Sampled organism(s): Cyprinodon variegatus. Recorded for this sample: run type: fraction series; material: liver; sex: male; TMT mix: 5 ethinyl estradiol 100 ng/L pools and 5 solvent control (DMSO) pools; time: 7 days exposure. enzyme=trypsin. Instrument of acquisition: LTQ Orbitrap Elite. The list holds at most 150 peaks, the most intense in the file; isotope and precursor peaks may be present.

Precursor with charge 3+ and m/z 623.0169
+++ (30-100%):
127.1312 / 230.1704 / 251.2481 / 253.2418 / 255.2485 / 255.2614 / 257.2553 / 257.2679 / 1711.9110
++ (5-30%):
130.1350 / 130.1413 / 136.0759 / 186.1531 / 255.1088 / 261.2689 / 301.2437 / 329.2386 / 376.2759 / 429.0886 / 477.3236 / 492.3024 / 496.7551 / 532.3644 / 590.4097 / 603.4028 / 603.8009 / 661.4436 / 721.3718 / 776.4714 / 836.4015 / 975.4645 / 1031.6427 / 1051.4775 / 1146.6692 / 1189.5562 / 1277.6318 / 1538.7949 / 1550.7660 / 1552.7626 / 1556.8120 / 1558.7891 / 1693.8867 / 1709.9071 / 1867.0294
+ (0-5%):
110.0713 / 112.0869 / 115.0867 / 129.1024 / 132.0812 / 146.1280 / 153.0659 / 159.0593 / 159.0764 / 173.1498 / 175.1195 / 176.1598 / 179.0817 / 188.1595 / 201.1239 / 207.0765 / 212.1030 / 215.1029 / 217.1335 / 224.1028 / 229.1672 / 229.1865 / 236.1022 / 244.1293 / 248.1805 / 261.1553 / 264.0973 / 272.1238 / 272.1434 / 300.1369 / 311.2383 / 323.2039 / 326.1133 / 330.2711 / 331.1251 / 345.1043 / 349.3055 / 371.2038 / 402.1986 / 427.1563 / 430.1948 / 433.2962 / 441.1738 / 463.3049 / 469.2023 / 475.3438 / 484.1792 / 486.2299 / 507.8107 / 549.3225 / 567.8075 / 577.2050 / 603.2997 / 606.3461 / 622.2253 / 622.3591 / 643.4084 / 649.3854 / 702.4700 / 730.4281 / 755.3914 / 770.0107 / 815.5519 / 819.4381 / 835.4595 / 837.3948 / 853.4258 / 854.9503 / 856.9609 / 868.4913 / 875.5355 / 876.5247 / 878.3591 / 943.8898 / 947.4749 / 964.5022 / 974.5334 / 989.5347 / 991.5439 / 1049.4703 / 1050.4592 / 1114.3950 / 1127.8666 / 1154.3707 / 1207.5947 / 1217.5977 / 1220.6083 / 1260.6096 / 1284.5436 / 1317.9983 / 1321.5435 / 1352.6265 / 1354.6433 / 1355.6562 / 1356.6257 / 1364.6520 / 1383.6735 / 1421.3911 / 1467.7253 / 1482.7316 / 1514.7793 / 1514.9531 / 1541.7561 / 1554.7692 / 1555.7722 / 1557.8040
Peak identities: y1 +K[TMT6plex] 376.2759 | y2 +T 477.3236 | y3 +I 590.4097 | y4 +A 661.4436 | y5 +D 776.4714 | y6 +V 875.5355 | y7 +R 1031.6427 | y8 +D 1146.6692 | y12 1538.7949 | b1 +[TMT6plex]-V 329.2386 | b2 +Y 492.3024 | b3 +G 549.3225 | b4 +G 606.3461 | b5 +D 721.3718 | b6 +D 836.4015 | b7++ +R 496.7551 | b9++ +VD 603.8009 | b10 +A 1277.6318 | y7-NH3++ 507.8107 | b7-NH3 975.4645 | b10-NH3 1260.6096 | a1 301.2437 | prec 1867.0294 | internal GGDD 345.1043 | internal DRV 371.2038 | internal DDRV 486.2299 | immonium R-NH3 112.0869 | immonium Y 136.0759 | whole tag 230.1704 | reporter 127.1312 | reporter 130.1350 | reporter 130.1413
Putative peptide: [TMT6plex]-VYGGDDRVDAITK[TMT6plex] [99%]
Mods: a TMT 6/10/11-plex tag on the N-terminus and a TMT 6/10/11-plex tag on K13
Molecular formula: C76[13C]8H137N19[15N]2O26
Calculated monoisotopic mass: 1866.0253 Da
Precursor mass error: +1.9 ppm
Intensity explained: 36%
Cleavages seen: 12 of 12
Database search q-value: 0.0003
Source protein: Hydroxyacylglutathione hydrolase, mitochondrial (A0A3Q2DMT0)
Position in protein: 124-136
Protein's organism: Cyprinodon variegatus
Precursor neutral mass: 1866.029 Da
Order not fixed by the main ion series: none